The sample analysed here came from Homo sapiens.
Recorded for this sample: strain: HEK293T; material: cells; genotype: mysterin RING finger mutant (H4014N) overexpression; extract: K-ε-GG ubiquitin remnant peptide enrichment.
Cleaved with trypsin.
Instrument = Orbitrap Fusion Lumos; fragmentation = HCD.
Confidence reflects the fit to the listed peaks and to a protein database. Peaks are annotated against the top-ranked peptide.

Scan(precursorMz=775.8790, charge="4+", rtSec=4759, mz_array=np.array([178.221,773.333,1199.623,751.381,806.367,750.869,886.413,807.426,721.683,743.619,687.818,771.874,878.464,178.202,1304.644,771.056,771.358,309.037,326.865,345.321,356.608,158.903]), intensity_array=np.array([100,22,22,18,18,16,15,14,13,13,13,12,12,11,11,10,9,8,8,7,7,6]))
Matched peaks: 773.333 y6, 886.413 y7 +I, 1199.623 y10 +SLL, 750.869 y13²⁺ +DSV, 807.426 y14²⁺ +L
Sequence: C(cam)LYHNTK(gg)LDNNLDSVSLLIDHVC(cam)SR
ID confidence: 0.60
Alternative assignments: none of these, 0.40